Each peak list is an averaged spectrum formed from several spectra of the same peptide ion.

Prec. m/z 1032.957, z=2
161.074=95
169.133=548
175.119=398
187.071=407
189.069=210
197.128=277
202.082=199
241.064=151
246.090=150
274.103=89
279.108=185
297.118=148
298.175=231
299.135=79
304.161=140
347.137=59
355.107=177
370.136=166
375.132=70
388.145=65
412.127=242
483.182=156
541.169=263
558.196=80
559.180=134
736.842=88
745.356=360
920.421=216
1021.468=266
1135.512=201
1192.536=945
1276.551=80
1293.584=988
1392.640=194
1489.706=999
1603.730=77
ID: GMGESNPVTGNTC(cam)DN(deam)VKQR - 98%
Mods: carbamidomethylation on C13 and deamidation on N15
Formula: C80H133N27O33S2
Monoisotopic mass: 2063.9001 Da
Explained intensity: 82%
Backbone bonds with an ion: 12 of 18
Species: Escherichia coli
Stretches of unproven order: G1-M2, C13-Q18
Ions assigned: 161.074 (a2), 169.133 (internal PV-28), 175.119 (y1), 187.071 (internal GE), 189.069 (b2), 197.128 (internal PV), 202.082 (internal SN), 246.090 (b3), 274.103 (internal GES), 298.175 (internal PVT), 299.135 (internal SNP), 347.137 (a4), 375.132 (b4), 388.145 (internal GESN), 558.196 (b6-18), 559.180 (b6-17), 736.842 (y13-17^2), 745.356 (y13^2), 920.421 (y7), 1021.468 (y8), 1135.512 (y9), 1192.536 (y10), 1276.551 (y11-17), 1293.584 (y11), 1392.640 (y12), 1489.706 (y13), 1603.730 (y14)

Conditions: The analysed material came from Escherichia coli. Fragmented by HCD.